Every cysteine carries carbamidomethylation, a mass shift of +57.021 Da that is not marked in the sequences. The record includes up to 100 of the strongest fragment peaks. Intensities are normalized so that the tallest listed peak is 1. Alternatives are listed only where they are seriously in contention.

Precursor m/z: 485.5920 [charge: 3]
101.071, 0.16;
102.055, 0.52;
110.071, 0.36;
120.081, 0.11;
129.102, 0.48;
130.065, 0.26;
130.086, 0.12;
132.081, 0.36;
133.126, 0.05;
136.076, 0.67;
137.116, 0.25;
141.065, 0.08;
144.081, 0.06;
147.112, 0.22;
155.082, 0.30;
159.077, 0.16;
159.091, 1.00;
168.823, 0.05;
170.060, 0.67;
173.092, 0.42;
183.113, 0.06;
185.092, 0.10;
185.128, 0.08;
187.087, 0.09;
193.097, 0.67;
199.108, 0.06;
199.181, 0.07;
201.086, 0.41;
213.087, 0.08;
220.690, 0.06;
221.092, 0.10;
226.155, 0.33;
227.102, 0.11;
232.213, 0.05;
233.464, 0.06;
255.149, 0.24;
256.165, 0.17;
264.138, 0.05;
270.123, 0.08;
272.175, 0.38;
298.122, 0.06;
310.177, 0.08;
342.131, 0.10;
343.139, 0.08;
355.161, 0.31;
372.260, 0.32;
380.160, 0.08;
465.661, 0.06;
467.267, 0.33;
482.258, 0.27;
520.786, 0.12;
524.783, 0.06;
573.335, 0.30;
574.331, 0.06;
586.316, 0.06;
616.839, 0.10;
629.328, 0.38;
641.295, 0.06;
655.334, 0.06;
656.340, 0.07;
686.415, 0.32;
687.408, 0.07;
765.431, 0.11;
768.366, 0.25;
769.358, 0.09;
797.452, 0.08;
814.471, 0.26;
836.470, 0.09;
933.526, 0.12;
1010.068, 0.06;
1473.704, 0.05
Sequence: WIDPEQLSNPKK, very strong
Mods: none
Monoisotopic mass: 1453.7565 Da
Precursor error: -1.6 ppm
Share of listed intensity explained: 35%
Cleavages seen: 6 of 11
Protein: Zinc finger protein ZIC 2 (ZIC2, O95409)
Protein positions: 260-271
Fragment annotation: 101.071 is immonium Q, 102.055 is immonium E, 129.102 is y1-H2O+, 130.086 is y1-NH3+, 147.112 is y1+, 159.091 is immonium W, 272.175 is a2+, 342.131 is int(DPE), 355.161 is int(PEQ), 372.260 is y3+, 520.786 is y9++, 573.335 is y5+, 641.295 is b5+, 686.415 is y6+, 769.358 is b6+, 797.452 is y7-NH3+, 814.471 is y7+

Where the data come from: Species of origin: Homo sapiens. Recorded for this sample: material: cultured cells; method: SILAC triplex (light, medium, heavy), Q Exactive HCD DDA; mixed cell types: embryonic stem cells, embryonic stem cell-derived MSC, bone marrow-derived MSC; extract: chromatin-bound protein fraction; fraction: 6. The peptides come from proteins digested with trypsin. Fragmented using HCD.